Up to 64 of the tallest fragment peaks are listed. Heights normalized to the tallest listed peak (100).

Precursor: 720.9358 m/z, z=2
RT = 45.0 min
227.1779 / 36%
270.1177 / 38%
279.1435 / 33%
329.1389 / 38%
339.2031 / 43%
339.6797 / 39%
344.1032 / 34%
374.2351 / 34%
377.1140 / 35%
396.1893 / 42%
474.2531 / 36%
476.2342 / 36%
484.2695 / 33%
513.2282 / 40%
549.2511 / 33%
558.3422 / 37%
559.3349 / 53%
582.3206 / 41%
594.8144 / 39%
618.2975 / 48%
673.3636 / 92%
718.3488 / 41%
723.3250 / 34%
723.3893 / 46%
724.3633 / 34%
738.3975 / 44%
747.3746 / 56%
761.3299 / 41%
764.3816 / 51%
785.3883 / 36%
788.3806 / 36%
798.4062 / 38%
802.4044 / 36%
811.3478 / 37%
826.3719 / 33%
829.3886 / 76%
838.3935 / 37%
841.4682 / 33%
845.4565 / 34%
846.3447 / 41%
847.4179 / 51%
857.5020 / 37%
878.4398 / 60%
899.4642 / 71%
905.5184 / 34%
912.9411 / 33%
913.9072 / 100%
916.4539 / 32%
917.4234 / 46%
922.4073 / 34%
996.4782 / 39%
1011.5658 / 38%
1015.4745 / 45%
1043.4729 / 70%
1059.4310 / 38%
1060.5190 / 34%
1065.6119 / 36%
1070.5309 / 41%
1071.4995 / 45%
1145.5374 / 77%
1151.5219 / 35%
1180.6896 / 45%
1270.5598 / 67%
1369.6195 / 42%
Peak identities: y3 (374.2351); b2 (227.1779); b7 (841.4682); b5-NH3 (582.3206)
First choice: LLEDKEIILNLK
Probability correct: 90%
Theoretical neutral mass: 1439.8599 Da
Matched intensity: 5%
Bond coverage: 3 of 11
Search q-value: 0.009
Precursor neutral mass: 1439.857 Da

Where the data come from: Sample species: Arabidopsis thaliana. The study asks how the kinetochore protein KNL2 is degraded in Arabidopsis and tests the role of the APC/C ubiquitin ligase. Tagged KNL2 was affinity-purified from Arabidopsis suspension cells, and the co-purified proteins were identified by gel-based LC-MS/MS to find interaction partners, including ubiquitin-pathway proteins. GS-tagged KNL2 was affinity-purified on IgG magnetic beads from PSB-D cell extracts, separated by SDS-PAGE, and the gel lanes were sliced and digested in-gel with trypsin. Peptides were run on a C18 nanoLC coupled to a maXis plus UHR-QTOF with DDA and CID. For digestion, trypsin was used. Instrument | maXis.